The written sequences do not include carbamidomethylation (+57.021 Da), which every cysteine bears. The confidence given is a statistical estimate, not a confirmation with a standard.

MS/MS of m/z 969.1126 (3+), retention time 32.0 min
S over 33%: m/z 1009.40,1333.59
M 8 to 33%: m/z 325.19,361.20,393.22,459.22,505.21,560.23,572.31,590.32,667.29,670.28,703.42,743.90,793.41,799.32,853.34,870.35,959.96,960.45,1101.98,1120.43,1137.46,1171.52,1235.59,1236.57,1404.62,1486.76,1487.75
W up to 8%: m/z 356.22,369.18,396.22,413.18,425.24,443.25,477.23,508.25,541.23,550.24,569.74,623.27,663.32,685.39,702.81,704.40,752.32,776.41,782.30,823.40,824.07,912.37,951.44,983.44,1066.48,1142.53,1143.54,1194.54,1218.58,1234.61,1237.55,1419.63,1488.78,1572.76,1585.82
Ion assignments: {"int PVQ": 325.19, "b3": 356.22, "y3": 393.22, "int PSNN": 413.18, "b4-H2O": 425.24, "b4": 443.25, "y8^2": 505.21, "y4": 508.25, "int PSNNQ": 541.23, "y9-H2O^2": 560.23, "b5-H2O": 572.31, "b5": 590.32, "y5": 623.27, "y11^2": 667.29, "int PSNNQE": 670.28, "b6-H2O": 685.39, "y12^2": 702.81, "y6": 752.32, "y8": 1009.40, "y19^2": 1101.98, "y9-NH3": 1120.43, "y9": 1137.46, "y11": 1333.59, "y12": 1404.62, "b14": 1572.76}
Call: ELLSFLPSNNQEEAPVQPCEDDAFR
Match probability: 99%
Mods: only the fixed ones; Molecular formula: C125H189N33O45S; Monoisotopic mass: 2904.3236 Da; Error: -2.6 ppm; Share of listed intensity explained: 55%; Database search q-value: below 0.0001; Order not shown by the fragments: E1-L3, P7-E13, P15-V16, P18-C19, A23-R25

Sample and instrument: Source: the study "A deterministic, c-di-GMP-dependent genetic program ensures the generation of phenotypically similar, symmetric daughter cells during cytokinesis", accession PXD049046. The specimen is from Myxococcus xanthus. Conditions of this sample: material: cells; treatment: biotin 100 µM and cephalexin 35 µg/ml; time: 4 h; medium: 1% CTT liquid medium; extract: streptavidin enrichment of biotinylated proteins, on-bead tryptic digest. Proteins were subjected to digestion with trypsin. How were the spectra acquired? On Orbitrap Exploris 480, using HCD.